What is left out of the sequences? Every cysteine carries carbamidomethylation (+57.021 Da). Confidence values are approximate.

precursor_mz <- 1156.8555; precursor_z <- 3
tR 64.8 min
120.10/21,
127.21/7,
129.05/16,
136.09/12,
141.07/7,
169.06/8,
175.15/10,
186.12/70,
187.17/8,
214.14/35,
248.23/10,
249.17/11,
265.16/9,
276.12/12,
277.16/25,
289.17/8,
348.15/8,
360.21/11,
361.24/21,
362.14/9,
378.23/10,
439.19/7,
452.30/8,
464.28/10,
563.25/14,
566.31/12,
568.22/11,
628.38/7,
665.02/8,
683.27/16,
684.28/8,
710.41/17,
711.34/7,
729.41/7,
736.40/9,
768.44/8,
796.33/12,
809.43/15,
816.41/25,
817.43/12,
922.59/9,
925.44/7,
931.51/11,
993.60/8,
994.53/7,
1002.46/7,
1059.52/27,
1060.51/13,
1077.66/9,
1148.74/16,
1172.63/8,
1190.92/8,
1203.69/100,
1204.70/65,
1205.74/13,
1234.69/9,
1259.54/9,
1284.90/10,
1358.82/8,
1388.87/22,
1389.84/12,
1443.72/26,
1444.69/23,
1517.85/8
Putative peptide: NVFETYFTSNIYEECKPSSIGADSYNGFTK, probability 99%
Chemical formula: C155H222N36O53S; Monoisotopic mass: 3467.5504 Da; Precursor error: -1.6 ppm; Share of listed intensity explained: 57%; Backbone bonds with an ion: 14 of 29; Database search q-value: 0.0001; Protein match: Uncharacterized protein (A0A913YDI8); Location: 52-81
Explained peaks: 120.10 (immonium F), 129.05 (y_1-H2O), 136.09 (immonium Y), 186.12 (a_2), 214.14 (b_2), 248.23 (y_2), 361.24 (b_3), 378.23 (y_3-NH3), 452.30 (y_4), 566.31 (y_5), 729.41 (y_6), 736.40 (b_6-H2O), 816.41 (y_7), 817.43 (y_7 iso1), 1059.52 (y_10), 1060.51 (y_10 iso1), 1172.63 (y_11), 1190.92 (y_21^2), 1203.69 (b_10), 1204.70 (b_10 iso1), 1259.54 (y_12), 1284.90 (y_23^2), 1443.72 (y_14), 1444.69 (y_14 iso1)

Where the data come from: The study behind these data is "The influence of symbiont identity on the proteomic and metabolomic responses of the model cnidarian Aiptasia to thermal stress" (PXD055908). Derived from Exaiptasia diaphana. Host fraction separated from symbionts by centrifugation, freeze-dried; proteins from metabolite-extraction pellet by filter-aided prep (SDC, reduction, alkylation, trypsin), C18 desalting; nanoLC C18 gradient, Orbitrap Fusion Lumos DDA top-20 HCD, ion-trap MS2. Digestion: trypsin. These are HCD spectra acquired on Orbitrap Fusion Lumos. The fragment scans are low resolution (about ±0.5 m/z).